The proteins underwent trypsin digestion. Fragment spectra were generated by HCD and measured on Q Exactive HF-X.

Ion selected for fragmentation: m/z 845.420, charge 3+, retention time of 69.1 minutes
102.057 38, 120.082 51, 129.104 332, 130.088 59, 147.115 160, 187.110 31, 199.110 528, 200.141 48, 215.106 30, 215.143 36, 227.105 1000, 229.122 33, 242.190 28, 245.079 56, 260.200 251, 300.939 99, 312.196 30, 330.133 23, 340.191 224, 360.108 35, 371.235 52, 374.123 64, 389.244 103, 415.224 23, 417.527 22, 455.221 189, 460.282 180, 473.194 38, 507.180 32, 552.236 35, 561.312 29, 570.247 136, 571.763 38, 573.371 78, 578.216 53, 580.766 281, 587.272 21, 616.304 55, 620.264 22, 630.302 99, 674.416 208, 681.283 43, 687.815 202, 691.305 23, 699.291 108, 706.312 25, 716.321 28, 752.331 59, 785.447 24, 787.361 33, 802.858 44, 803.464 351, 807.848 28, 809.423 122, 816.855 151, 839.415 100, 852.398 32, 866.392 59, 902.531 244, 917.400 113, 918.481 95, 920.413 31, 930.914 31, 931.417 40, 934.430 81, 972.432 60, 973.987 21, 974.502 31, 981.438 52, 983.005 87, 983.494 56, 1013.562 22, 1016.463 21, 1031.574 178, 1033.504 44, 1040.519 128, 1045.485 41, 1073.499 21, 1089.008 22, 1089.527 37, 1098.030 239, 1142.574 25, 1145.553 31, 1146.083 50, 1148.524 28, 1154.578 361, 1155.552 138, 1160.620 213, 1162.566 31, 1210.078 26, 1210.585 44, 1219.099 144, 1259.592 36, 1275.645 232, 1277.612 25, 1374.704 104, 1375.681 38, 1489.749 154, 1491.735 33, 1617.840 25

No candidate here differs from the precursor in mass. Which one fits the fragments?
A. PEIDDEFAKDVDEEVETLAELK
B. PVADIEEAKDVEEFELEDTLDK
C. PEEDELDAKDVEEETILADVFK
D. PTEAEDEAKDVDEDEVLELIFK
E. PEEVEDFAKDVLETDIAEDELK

Which one? A, PEIDDEFAKDVDEEVETLAELK. The b and y ion matches total 38 for A, 2 for B, 4 for C, 3 for D and 23 for E.

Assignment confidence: 0.99
Matched peaks: {"102.057": "immonium E", "120.082": "immonium F", "129.104": "y1-H2O", "130.088": "y1-NH3", "147.115": "y1", "187.110": "int DV-CO", "199.110": "a2", "200.141": "int AK", "215.106": "int DV", "215.143": "int TL", "227.105": "b2", "229.122": "int ID", "242.190": "y2-H2O", "245.079": "int DE", "260.200": "y2", "312.196": "a3", "330.133": "int DVD", "340.191": "b3", "360.108": "int DDE", "371.235": "y3-H2O", "374.123": "int DEE", "389.244": "y3", "415.224": "int ETLA", "455.221": "b4", "460.282": "y4", "473.194": "int EIDD", "507.180": "int DDEF", "552.236": "b5-H2O", "570.247": "b5", "571.763": "b10-H2O^2", "573.371": "y5", "580.766": "b10^2", "630.302": "b11^2", "674.416": "y6", "681.283": "b6-H2O", "687.815": "b12^2", "699.291": "b6", "752.331": "b13^2", "785.447": "y7-H2O", "803.464": "y7", "807.848": "b14-H2O^2", "809.423": "y14^2", "816.855": "b14^2", "839.415": "prec-H2O^3", "866.392": "b15^2", "902.531": "y8", "917.400": "b8", "918.481": "y16^2", "930.914": "b16^2", "931.417": "b16^2 isotope", "972.432": "b17-H2O^2", "973.987": "y17-H2O^2", "981.438": "b17^2", "983.005": "y17^2", "1013.562": "y9-H2O", "1031.574": "y9", "1040.519": "y18^2", "1045.485": "b9", "1073.499": "b19^2", "1098.030": "y19^2", "1154.578": "y20^2", "1160.620": "y10", "1210.078": "y21-H2O^2", "1210.585": "y21-NH3^2", "1219.099": "y21^2", "1259.592": "b11", "1275.645": "y11", "1374.704": "y12", "1489.749": "y13", "1617.840": "y14"}